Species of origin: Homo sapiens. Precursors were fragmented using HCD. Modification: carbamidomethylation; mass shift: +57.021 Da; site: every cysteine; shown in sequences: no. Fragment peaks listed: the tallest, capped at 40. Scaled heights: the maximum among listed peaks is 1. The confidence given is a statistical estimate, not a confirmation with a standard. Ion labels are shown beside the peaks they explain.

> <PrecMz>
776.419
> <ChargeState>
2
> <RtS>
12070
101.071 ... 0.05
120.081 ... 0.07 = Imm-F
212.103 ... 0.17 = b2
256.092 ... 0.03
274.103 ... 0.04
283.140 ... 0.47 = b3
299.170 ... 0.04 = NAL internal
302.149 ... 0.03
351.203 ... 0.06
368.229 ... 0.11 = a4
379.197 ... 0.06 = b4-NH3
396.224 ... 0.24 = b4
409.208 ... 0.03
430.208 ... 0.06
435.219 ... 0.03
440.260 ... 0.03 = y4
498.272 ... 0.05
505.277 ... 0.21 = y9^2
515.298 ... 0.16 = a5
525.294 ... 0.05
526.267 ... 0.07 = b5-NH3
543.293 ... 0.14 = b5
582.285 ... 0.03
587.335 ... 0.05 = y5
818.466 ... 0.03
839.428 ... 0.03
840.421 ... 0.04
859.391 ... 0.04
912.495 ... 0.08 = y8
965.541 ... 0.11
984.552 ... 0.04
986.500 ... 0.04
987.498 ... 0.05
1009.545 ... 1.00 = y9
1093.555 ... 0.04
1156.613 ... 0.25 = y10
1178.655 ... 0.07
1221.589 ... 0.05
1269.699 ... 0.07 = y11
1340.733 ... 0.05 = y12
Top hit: PNALFPPVEFPAPR
Probability: 99%
Lower-ranked matches: none
Modifications: none | Molecular formula: C75H110N18O18 | Share of listed intensity explained: 76% | Cleavages seen: 7 of 13 | Protein: Fatty acid synthase (FASN, P49327) | Protein positions: 812-825 | Species: Homo sapiens | Observed mass: 1550.823 Da | Order not fixed by the main ion series: P1-N2, P7-E9, P11-R14